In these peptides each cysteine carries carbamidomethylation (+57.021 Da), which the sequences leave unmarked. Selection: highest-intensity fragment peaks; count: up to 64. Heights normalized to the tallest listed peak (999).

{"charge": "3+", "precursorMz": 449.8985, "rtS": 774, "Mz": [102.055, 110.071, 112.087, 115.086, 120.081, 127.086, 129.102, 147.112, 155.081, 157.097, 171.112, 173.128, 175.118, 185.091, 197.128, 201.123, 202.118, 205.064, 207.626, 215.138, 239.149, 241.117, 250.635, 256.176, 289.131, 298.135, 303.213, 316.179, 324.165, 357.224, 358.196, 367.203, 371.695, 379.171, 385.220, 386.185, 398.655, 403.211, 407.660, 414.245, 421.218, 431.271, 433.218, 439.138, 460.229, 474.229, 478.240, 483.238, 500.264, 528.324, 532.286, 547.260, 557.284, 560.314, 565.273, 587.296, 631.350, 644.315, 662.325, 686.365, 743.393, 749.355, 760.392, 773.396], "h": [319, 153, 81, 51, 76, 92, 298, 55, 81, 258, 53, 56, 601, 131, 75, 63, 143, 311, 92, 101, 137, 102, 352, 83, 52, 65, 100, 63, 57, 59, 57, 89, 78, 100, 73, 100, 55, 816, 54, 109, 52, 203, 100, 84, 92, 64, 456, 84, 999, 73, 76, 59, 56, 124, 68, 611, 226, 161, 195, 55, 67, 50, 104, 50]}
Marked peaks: 175.118 is y1 | 403.211 is y3 | 500.264 is y4 | 250.635 is y4++ | 587.296 is y5 | 686.365 is y6 | 773.396 is y7 | 155.081 is b2 | 379.171 is b4 | 478.240 is b5 | 662.325 is b7 | 289.131 is y2-NH3 | 386.185 is y3-NH3 | 483.238 is y4-NH3 | 460.229 is b5-H2O | 557.284 is b6-H2O | 644.315 is b7-H2O | 127.086 is a2 | 157.097 is internal PS-CO | 185.091 is internal PS | 197.128 is internal VP | 324.165 is internal SHV | 421.218 is internal PSHV | 110.071 is imm(H) | 112.087 is imm(R-NH3)
Leading candidate: GPSHVPSVSPPMR (99%)
Formula: C58H94N18O17S; Theoretical neutral mass: 1346.6765 Da; Precursor mass error: -2.1 ppm; Intensity explained: 59%; Bond coverage: 9 of 12; Species: Mus musculus; Measured neutral mass: 1346.674 Da; Order taken from the database: G1-P2, S3-H4, P11-M12

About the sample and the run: The sample derives from Mus musculus. Sample conditions: genotype: wild type; treatment: IgG control pull-down. Digestion protease: trypsin. Instrument: Q Exactive; fragmentation: HCD.